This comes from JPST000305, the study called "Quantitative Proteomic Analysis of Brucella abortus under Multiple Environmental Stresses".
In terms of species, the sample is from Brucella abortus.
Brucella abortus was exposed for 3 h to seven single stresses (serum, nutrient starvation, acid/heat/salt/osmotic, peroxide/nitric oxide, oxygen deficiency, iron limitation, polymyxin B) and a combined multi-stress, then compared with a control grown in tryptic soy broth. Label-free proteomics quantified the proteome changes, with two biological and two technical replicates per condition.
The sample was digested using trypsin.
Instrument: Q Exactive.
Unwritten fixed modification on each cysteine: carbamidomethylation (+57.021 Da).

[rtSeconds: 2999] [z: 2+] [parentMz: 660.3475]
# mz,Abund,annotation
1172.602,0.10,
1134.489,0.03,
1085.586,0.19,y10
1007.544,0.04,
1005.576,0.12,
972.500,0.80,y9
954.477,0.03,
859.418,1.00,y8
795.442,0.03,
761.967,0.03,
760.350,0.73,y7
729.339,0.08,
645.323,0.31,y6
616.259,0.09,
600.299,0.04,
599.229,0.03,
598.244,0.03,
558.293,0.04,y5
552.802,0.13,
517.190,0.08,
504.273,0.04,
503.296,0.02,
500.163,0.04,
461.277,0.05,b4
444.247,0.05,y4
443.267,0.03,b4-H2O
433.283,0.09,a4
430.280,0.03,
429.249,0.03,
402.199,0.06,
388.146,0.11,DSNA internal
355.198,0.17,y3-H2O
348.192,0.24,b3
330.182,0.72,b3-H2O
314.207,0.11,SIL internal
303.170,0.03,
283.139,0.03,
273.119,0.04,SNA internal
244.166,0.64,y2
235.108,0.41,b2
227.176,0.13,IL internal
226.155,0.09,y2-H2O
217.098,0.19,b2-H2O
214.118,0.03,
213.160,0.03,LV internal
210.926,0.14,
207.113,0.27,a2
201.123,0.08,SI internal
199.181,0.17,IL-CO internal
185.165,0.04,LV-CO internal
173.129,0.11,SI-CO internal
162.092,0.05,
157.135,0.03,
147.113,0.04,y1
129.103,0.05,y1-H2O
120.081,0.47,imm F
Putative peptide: FSILVDSNAEPK, probability 99%
Molecular formula: C59H94N14O20 | Error: +2.7 ppm | Explained intensity: 84% | Source protein: Glucokinase (glk, P0CB37) | Location: 27-38 | Protein's organism: Brucella abortus | Order not shown by the fragments: F1-S2, A9-E10